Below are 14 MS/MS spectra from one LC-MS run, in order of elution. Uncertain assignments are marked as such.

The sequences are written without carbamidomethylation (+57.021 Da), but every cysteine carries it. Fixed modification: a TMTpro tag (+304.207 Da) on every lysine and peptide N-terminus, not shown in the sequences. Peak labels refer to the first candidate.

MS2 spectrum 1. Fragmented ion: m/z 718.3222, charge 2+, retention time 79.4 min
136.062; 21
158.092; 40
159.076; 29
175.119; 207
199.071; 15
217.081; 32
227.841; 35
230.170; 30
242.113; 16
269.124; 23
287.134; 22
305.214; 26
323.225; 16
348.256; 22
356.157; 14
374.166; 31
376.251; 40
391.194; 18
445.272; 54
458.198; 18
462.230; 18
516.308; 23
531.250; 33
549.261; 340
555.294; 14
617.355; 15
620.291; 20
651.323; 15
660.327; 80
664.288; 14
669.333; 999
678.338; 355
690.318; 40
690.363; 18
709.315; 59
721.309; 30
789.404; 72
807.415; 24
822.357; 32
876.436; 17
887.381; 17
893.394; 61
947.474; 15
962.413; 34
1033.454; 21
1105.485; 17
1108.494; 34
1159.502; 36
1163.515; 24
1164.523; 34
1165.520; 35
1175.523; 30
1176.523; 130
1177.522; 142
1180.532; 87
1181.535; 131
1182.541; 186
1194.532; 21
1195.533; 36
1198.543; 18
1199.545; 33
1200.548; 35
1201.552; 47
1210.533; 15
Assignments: y1 175.119; y3 391.194; y4 462.230; y5 549.261; y6 664.288; y7 721.309; y8 822.357; y9 893.394; b1 376.251; b6 887.381; y1-NH3 158.092; y2-NH3 287.134; y3-NH3 374.166; y5-H2O 531.250; y10-H3PO4 962.413; b2-H3PO4 445.272; b3-H3PO4 516.308; b4-H3PO4 617.355; b6-H3PO4 789.404; b7-H3PO4 876.436; b8-H3PO4 947.474; a1 348.256; parent-H3PO4^2 669.333; parent-H2O^2 709.315; int. TG 159.076; int. SE-H2O 199.071; int. SE 217.081; intact tag 305.214
Interpretation: AS[+79.9663]ATGDSASER (high)
Modified residues: phosphorylation on S2
Calculated mass: 1434.6313 Da
Error: -1.0 ppm
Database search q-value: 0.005
Taxon: Homo sapiens
Termini: one end was not made by the enzyme

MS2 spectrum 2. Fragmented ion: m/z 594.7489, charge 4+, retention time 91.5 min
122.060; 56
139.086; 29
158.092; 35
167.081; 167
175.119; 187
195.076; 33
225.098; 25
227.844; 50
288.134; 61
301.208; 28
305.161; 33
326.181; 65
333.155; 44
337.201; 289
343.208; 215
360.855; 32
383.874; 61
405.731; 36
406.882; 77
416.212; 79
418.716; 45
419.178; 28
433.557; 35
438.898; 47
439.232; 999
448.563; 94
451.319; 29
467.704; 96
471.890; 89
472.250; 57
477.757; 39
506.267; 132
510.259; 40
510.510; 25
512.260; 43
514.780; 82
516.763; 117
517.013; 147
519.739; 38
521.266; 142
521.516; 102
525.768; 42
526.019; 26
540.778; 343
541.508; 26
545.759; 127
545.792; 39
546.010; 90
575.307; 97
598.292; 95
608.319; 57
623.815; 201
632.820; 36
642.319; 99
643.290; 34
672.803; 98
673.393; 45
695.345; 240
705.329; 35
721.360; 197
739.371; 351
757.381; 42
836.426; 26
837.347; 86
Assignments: y1 175.119; y3 343.208; y4 472.250; y7 837.347; y7^2 419.178; y8^2 467.704; b3 673.393; b3^2 337.201; b4^2 405.731; b6^2 477.757; b7^2 506.267; y1-NH3 158.092; y3-NH3 326.181; y6-H3PO4 642.319; y7-H3PO4 739.371; y8-H3PO4 836.426; y8-H3PO4^2 418.716; b8-H3PO4^2 540.778; b10-H3PO4^2 672.803
Interpretation: RPDHSGGS[+79.9663]PS[+79.9663]PPTS[+79.9663]EPAR (medium) or RPDHSGGS[+79.9663]PS[+79.9663]PPT[+79.9663]SEPAR (very low)
Taxon: Homo sapiens

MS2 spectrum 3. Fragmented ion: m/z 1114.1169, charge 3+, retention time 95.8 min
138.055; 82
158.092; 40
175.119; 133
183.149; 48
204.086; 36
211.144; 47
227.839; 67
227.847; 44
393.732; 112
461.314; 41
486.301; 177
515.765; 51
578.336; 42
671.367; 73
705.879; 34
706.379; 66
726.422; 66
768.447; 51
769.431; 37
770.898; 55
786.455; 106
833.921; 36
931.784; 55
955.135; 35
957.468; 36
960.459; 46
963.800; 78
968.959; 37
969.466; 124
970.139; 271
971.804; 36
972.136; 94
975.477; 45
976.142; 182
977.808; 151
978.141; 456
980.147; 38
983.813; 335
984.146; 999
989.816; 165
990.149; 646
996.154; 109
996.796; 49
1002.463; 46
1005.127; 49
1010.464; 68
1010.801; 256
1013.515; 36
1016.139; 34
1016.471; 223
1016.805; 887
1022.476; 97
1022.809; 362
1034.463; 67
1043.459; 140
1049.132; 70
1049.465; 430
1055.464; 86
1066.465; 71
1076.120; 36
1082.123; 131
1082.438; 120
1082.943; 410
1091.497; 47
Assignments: y1 175.119; y4 486.301; y7 786.455; y7^2 393.732; y9^2 515.765; b1 461.314; b7^2 578.336; b9^2 671.367; y1-NH3 158.092; y7-H2O 768.447; y7-NH3 769.431; b10-H3PO4^2 705.879
Interpretation: RRQPQGQGES[+79.9663]EGS[+79.9663]S[+79.9663]S[+79.9663]DEDGSRPLTR (fairly high)
Modified residues: phosphorylation on S10, phosphorylation on S13, phosphorylation on S14 and phosphorylation on S15
Calculated mass: 3339.3281 Da
Error: +0.2 ppm
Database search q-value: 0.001
Taxon: Homo sapiens

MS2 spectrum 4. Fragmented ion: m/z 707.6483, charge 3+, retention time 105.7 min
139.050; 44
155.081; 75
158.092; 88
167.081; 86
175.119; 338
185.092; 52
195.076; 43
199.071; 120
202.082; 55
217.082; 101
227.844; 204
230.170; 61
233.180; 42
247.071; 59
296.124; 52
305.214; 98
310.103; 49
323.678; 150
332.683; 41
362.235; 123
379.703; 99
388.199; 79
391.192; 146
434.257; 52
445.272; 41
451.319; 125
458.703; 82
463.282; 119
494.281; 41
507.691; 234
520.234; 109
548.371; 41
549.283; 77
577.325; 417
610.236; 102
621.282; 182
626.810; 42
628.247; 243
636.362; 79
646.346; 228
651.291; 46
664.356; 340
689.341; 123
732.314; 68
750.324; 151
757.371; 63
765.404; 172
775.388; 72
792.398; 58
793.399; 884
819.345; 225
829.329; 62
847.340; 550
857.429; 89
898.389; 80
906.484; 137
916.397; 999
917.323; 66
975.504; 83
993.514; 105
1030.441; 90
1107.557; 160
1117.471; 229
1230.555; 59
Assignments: y1 175.119; y3 391.192; y4 520.234; y5 621.282; y6 750.324; y7 917.323; y8^2 507.691; b1 362.235; b2 463.282; b3 577.325; b4 664.356; b5 793.399; b6 906.484; b7 993.514; b8 1107.557; y1-NH3 158.092; y6-H2O 732.314; y7-H3PO4 819.345; y8-H3PO4 916.397; y8-H3PO4^2 458.703; y9-H3PO4 1030.441; y10-H3PO4 1117.471; y11-H3PO4 1230.555; b2-H2O 445.272; b4-H2O 646.346; b5-H2O 775.388; b7-H2O 975.504; a4 636.362; a5 765.404; int. SE-H2O 199.071; int. NS 202.082; int. SE 217.082; intact tag 305.214
Interpretation: GTNSELSNPS[+79.9663]ETESER (high)
Modified residues: phosphorylation on S10
Calculated mass: 2119.9231 Da
Error: -0.0 ppm
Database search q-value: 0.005
Taxon: Homo sapiens
Termini: one end was not made by the enzyme

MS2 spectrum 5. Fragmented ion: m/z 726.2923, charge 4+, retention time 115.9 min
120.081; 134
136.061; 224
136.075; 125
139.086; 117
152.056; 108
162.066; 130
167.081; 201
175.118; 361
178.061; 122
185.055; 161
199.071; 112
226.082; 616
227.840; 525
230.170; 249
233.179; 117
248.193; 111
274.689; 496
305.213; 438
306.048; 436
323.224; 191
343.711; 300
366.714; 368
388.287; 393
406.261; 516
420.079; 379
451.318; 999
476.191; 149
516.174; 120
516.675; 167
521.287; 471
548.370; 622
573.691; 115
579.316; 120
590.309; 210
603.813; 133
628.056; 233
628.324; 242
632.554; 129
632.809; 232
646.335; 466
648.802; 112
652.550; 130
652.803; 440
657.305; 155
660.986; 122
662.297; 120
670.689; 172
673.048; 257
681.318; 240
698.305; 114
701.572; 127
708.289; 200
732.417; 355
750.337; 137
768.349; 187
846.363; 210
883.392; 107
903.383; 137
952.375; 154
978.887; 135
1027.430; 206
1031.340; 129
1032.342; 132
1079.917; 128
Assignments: y1 451.318; y2 548.370; y2^2 274.689; b1 406.261; b2 521.287; b3 681.318; b4 768.349; b7 1027.430; y4-H3PO4 732.417; y4-H3PO4^2 366.714; b4-H2O 750.337; b10-H3PO4^2 662.297; b15-H3PO4^2 952.375; intact tag 305.213
Interpretation: TDCSSGDAS[+79.9663]RPSS[+79.9663]DNADS[+79.9663]PK (low) or TDCSSGDAS[+79.9663]RPS[+79.9663]SDNADS[+79.9663]PK (very low) or TDCSSGDASRPS[+79.9663]S[+79.9663]DNADS[+79.9663]PK (very low)
Taxon: Homo sapiens

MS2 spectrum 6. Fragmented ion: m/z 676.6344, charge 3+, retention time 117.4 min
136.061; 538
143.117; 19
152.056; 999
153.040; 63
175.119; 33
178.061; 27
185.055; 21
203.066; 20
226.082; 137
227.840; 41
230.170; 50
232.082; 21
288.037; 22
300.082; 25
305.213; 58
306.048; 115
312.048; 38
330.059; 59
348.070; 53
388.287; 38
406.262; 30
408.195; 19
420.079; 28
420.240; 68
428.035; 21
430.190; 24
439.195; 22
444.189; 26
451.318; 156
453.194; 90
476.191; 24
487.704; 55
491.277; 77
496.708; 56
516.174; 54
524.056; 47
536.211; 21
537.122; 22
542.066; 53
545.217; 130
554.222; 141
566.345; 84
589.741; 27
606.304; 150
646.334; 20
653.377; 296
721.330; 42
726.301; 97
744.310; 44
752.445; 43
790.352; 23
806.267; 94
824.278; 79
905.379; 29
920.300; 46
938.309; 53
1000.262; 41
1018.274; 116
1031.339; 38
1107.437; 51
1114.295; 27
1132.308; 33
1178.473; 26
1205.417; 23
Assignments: y1 451.318; y2 566.345; y3 653.377; y4 752.445; b1 420.240; b2 491.277; b3 606.304; b4 721.330; b8 1205.417; b5-H3PO4 790.352; b6-H3PO4 905.379; b8-H3PO4 1107.437; b9-H3PO4 1178.473; intact tag 305.213
Interpretation: DADDS[+79.9663]DSDAVSDK (fairly high)
Modified residues: phosphorylation on S5
Calculated mass: 2026.8865 Da
Error: -2.5 ppm
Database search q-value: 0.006
Taxon: Homo sapiens
Termini: one end was not made by the enzyme

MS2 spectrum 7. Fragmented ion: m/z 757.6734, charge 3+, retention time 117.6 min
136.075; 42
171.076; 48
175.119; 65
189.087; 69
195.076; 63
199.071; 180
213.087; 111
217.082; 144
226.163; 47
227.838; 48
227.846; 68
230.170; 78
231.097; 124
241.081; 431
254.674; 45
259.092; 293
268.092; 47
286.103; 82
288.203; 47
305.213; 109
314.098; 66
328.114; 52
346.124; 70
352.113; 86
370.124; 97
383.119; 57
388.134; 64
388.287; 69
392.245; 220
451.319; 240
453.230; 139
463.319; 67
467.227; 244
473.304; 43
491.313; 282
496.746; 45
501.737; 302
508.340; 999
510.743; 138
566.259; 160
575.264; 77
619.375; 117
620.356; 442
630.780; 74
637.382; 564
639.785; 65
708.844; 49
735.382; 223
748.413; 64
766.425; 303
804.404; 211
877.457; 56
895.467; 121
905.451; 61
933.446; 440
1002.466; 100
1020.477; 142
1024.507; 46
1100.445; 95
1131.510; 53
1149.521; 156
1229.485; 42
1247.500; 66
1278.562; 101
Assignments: y1 451.319; y1^2 226.163; y2 508.340; y2^2 254.674; y3 637.382; y4 766.425; y5 895.467; y6 1024.507; b1 392.245; b2 491.313; b3 620.356; b4 735.382; b8 1247.500; y3-H2O 619.375; y4-H2O 748.413; y5-H2O 877.457; b2-H2O 473.304; b5-H3PO4 804.404; b6-H3PO4 933.446; b7-H3PO4 1020.477; b7-H2O 1100.445; b8-H3PO4 1149.521; b8-H2O 1229.485; b9-H3PO4 1278.562; a2 463.319; int. ES-CO 189.087; int. ES-H2O 199.071; int. ES 217.082; int. EE-CO 231.097; int. EE-H2O 241.081; int. EE 259.092; int. ESE-H2O 328.114; int. ESE 346.124; int. EEE-H2O 370.124; int. EEE 388.134; intact tag 305.213
Interpretation: SVEDS[+79.9663]ESEEEEEGK (high)
Modified residues: phosphorylation on S5
Calculated mass: 2269.9972 Da
Error: +0.5 ppm
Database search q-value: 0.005
Taxon: Homo sapiens
Termini: one end was not made by the enzyme

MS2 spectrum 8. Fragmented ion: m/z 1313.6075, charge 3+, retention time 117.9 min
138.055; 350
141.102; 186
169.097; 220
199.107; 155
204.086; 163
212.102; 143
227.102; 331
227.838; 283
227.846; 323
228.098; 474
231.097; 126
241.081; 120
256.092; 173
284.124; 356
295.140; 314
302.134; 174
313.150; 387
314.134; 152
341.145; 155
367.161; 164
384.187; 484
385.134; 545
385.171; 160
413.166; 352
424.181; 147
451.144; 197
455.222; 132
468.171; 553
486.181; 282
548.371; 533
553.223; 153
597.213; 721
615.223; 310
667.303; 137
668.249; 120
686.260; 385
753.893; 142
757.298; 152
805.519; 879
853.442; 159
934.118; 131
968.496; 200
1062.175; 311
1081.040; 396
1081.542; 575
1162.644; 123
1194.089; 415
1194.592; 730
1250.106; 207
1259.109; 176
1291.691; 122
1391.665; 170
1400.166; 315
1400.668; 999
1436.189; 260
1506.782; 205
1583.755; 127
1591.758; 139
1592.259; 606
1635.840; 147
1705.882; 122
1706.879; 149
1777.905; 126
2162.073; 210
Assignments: y2 548.371; y4 805.519; y7 1162.644; y8 1291.691; y10 1506.782; y10^2 753.893; y12 1705.882; y12^2 853.442; y17^2 1081.040; y19^2 1194.089; y23^2 1400.166; y20-NH3^2 1250.106; y23-NH3^2 1391.665; int. PAD 284.124; int. PES 314.134; int. PESA 385.171; int. PADE 413.166; y17^2 isotope 1081.542; y19^2 isotope 1194.592; y23^2 isotope 1400.668; y12 isotope 1706.879
Interpretation: TEAAPS[+79.9663]QAPADEPEPESAAAQSQENQDTRPK (low) or T[+79.9663]EAAPSQAPADEPEPESAAAQSQENQDTRPK (low)
Taxon: Homo sapiens

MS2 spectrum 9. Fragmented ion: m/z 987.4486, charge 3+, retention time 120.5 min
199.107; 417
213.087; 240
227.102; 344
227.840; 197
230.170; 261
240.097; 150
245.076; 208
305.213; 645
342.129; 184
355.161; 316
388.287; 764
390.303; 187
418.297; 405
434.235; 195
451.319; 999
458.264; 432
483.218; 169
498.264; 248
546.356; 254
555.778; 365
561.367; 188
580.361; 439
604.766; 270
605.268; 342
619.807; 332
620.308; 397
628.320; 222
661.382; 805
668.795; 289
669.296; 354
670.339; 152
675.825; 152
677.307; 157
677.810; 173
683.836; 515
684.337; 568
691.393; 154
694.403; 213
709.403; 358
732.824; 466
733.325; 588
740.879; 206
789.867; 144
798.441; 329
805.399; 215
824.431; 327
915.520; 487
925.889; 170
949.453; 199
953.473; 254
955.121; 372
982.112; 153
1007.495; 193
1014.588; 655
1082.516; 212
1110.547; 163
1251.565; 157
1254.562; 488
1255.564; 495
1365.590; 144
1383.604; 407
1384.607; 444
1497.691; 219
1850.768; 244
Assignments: y1 451.319; y2 580.361; y3 709.403; y4 824.431; y5 953.473; y6 1082.516; y8 1254.562; y9 1383.604; b1 418.297; b2 546.356; b3 661.382; b4 798.441; b5^2 483.218; b7^2 604.766; b8^2 668.795; b9^2 732.824; y3-H2O 691.393; y9-H2O 1365.590; b5-H3PO4^2 434.235; b6-H3PO4^2 498.264; b7-H3PO4 1110.547; b7-H3PO4^2 555.778; b8-H3PO4^2 619.807; b9-H3PO4^2 683.836; a1 390.303; int. DE 245.076; intact tag 305.213; b7^2 isotope 605.268; b8-H3PO4^2 isotope 620.308; b8^2 isotope 669.296; b9-H3PO4^2 isotope 684.337; b9^2 isotope 733.325; y8 isotope 1255.564; y9 isotope 1384.607
Interpretation: IQDHS[+79.9663]QDQQIEGDEEDEEK (high)
Modified residues: phosphorylation on S5
Calculated mass: 2959.3217 Da
Error: +0.8 ppm
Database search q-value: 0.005
Taxon: Homo sapiens
Termini: one end was not made by the enzyme

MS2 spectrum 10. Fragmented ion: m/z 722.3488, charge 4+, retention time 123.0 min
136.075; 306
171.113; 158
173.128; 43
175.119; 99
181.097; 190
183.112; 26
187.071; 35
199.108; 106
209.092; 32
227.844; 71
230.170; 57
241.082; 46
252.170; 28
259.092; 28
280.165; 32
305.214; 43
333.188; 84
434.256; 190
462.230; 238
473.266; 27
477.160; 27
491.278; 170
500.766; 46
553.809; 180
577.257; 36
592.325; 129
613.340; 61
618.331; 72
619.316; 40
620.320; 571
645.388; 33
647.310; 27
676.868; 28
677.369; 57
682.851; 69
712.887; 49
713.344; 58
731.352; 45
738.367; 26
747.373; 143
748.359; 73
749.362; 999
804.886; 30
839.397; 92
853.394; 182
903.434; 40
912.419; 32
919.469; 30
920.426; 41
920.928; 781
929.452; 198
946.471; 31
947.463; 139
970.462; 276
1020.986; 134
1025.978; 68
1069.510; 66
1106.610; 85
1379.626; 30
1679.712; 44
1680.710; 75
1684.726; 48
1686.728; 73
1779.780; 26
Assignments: y1 175.119; y3 333.188; y4 462.230; y5 577.257; y7 1106.610; y7^2 553.809; y8^2 618.331; y9^2 682.851; y10^2 747.373; y11^2 804.886; y12^2 839.397; y13^2 920.928; y14^2 970.462; y14^3 647.310; y15^2 1020.986; y16^2 1069.510; y16^3 713.344; b1 434.256; b2 491.278; b3 620.320; b4 749.362; b6 947.463; y10-H2O^2 738.367; y13-NH3^2 912.419; b2-H2O 473.266; b4-H2O 731.352; b6-H2O 929.452; a3 592.325; a6 919.469; int. PT-CO 171.113; int. PT-H2O 181.097; int. GE 187.071; int. PT 199.108; int. EE-H2O 241.082; int. EE 259.092; int. YS[-18.0106]DE 477.160; int. PKD 645.388; imm Y 136.075; intact tag 305.214
Interpretation: EGEEPTVYS[-18.0106]DEEEPKDESAR (fairly high)
Modified residues: dehydration on S9
Calculated mass: 2885.3700 Da
Error: -1.3 ppm
Taxon: Homo sapiens

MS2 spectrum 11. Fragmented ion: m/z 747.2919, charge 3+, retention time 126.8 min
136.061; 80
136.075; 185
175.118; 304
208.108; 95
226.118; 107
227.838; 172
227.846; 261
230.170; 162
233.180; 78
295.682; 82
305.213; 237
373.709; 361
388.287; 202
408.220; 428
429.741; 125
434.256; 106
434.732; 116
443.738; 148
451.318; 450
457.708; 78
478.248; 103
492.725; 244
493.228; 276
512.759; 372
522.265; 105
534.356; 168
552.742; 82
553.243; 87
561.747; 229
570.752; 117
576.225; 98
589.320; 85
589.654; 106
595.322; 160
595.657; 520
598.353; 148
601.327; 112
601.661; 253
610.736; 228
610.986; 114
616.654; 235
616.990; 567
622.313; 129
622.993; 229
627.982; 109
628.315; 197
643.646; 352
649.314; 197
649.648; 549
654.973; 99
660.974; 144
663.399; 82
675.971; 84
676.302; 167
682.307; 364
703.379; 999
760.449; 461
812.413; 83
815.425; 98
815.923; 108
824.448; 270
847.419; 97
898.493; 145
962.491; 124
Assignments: y1 451.318; y2 598.353; y4 824.448; b1 434.256; b2^2 295.682; y2-CH4SO 534.356; y3-CH4SO 663.399; y4-CH4SO 760.449; b4-H3PO4^2 373.709; b6-H3PO4^2 492.725; b7-H3PO4^2 576.225; intact tag 305.213; b6-H3PO4^2 isotope 493.228
Interpretation: ERSS[+79.9663]S[+79.9663]AS[+79.9663]S[+79.9663]PEM[+15.9949]K (low) or ERS[+79.9663]SS[+79.9663]AS[+79.9663]S[+79.9663]PEM[+15.9949]K (very low)
Taxon: Homo sapiens

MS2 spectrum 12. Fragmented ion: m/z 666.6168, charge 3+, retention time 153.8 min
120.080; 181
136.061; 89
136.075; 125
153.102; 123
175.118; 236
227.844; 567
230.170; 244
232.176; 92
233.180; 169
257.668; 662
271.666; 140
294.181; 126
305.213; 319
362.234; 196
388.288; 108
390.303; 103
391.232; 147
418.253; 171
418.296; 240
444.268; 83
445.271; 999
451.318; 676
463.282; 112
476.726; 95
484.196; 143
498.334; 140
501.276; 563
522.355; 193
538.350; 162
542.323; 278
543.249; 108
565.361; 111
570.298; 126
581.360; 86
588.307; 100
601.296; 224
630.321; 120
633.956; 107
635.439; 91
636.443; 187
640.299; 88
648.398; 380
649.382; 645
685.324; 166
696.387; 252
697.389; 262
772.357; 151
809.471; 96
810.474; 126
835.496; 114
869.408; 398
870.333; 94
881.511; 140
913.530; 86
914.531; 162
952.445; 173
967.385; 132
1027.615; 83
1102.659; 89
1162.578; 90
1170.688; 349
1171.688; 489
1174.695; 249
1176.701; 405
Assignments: y1 175.118; y4 501.276; y7 870.333; y8 967.385; y8^2 484.196; b1 362.234; b2 543.249; b3 640.299; y5-H3PO4 570.298; y6-H3PO4 685.324; y7-H3PO4 772.357; y8-H3PO4 869.408; b2-H3PO4 445.271; b3-H3PO4 542.323; parent-H3PO4^3 633.956; intact tag 305.213
Interpretation: GT[+79.9663]PPLT[+79.9663]PSDS[+79.9663]PQTR (fairly high)
Modified residues: phosphorylation on T2, phosphorylation on T6 and phosphorylation on S10
Calculated mass: 1996.8270 Da
Error: +0.8 ppm
Taxon: Homo sapiens

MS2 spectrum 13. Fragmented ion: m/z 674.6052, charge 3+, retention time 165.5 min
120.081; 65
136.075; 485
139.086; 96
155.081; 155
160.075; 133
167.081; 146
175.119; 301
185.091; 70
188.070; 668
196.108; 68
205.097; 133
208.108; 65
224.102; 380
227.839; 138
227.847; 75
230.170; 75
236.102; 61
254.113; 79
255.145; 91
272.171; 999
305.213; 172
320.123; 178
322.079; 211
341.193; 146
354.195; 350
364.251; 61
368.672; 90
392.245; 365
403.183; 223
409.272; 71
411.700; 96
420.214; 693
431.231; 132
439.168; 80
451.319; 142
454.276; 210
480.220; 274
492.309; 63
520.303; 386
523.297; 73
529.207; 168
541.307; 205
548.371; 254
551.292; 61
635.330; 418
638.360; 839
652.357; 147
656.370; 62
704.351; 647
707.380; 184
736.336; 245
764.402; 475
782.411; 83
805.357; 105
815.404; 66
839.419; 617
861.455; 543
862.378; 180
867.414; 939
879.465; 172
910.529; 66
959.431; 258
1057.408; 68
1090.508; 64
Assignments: y1 175.119; y2 272.171; y3 439.168; y6 736.336; y6^2 368.672; y9 1057.408; y9^2 529.207; b1 392.245; b2 520.303; b3 635.330; y2-NH3 255.145; y3-H3PO4 341.193; y4-H3PO4 454.276; y5-H3PO4 541.307; y6-H3PO4 638.360; y7-H3PO4 805.357; y7-H3PO4^2 403.183; y8-H3PO4 862.378; y9-H3PO4 959.431; y9-H3PO4^2 480.220; b4-H3PO4 704.351; b5-H3PO4 867.414; a1 364.251; a2 492.309; int. PG 155.081; int. PS-H2O 167.081; int. PS 185.091; int. PGS[+79.9663] 322.079; imm Y 136.075; intact tag 305.213
Interpretation: SQDS[+79.9663]YPGS[+79.9663]PSLS[+79.9663]PR (high)
Modified residues: phosphorylation on S4, phosphorylation on S8 and phosphorylation on S12
Calculated mass: 2020.7906 Da
Error: +1.6 ppm
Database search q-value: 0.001
Taxon: Homo sapiens

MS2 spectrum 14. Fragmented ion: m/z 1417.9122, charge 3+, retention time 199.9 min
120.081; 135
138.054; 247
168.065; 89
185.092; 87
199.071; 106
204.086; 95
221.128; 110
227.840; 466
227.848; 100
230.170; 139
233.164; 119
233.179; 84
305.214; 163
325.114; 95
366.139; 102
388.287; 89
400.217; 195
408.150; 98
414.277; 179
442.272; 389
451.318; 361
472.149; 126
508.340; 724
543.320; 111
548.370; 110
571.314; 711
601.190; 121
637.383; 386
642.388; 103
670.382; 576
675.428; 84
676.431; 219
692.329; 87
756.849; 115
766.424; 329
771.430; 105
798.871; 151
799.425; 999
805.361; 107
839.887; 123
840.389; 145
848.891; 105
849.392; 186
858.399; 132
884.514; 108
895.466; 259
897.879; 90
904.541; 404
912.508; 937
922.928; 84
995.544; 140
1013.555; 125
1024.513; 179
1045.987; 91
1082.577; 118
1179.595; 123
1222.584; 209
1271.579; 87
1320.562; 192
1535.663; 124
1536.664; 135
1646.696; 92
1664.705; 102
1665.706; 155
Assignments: y1 451.318; y2 508.340; y3 637.383; y4 766.424; y5 895.466; y6 1024.513; b1 442.272; b2 571.314; b3 670.382; b4 799.425; b4^2 400.217; b5 912.508; b6 1013.555; b6-H2O 995.544; b7-H2O 1082.577; a1 414.277; a2 543.320; a3 642.388; a4 771.430; a5 884.514; imm F 120.081; intact tag 305.214
Interpretation: HEVEITSDGM[+15.9949]ETTFIDS[+79.9663]VEDS[+79.9663]ES[+79.9663]EEEEEGK (very low) or HEVEITS[+79.9663]DGM[+15.9949]ETTFIDSVEDS[+79.9663]ES[+79.9663]EEEEEGK (very low) or HEVEITS[+79.9663]DGM[+15.9949]ETTFIDS[+79.9663]VEDSES[+79.9663]EEEEEGK (very low) or HEVEITSDGM[+15.9949]ETT[+79.9663]FIDSVEDS[+79.9663]ES[+79.9663]EEEEEGK (very low)

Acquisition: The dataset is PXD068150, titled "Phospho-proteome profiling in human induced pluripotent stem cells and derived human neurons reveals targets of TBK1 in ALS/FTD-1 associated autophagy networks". Organism: Homo sapiens. The sample: method: TMTpro 18-plex, Orbitrap HCD MS2. Protease for the digest: trypsin. Fragmentation: HCD.